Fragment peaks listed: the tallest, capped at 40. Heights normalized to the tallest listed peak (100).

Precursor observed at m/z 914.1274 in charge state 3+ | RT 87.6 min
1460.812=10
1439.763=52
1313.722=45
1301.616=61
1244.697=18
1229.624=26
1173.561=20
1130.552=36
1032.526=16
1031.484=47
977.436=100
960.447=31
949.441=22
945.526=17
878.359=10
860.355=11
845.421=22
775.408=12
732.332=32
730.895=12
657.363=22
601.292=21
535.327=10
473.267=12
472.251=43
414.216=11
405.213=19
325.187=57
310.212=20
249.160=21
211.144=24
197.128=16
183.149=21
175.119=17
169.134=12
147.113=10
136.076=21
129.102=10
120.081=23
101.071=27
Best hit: RMEADSSTVPVQPIVVADLMEPAER
Estimated confidence: near certain
Other candidates: none
Calculated monoisotopic mass: 2739.3572 Da | Intensity explained: 74% | Backbone bonds with an ion: 13 of 24 | Precursor neutral mass: 2739.360 Da
Interpreted peaks: b9 977.44; b12 1301.62; int PVQ 325.19; y13 1439.76; y9 1031.48; y4 472.25; y10 1130.55; y6 732.33; y8 960.45; immonium Q 101.07; y11 1229.62; int PI 211.14; a9 949.44; y7 845.42; int PI-CO 183.15; y5 601.29; b11 1173.56; int PIV 310.21; y1 175.12; int VP 197.13; int VP-CO 169.13; y14-H2O 2+ 775.41; b8-H2O 860.36; b8 878.36; int PVQPI 535.33

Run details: The sample originates from Marchantia polymorpha. Sample details: run type: fraction series; material: thallus with rhizoids; pooled conditions: Tak-1, Tak-2, Mpfer-1, Mpmri-1; extract: strong cation exchange fractionation; fraction: SCX fraction 8. Digestion enzyme: trypsin. Acquired on Q Exactive Plus with HCD.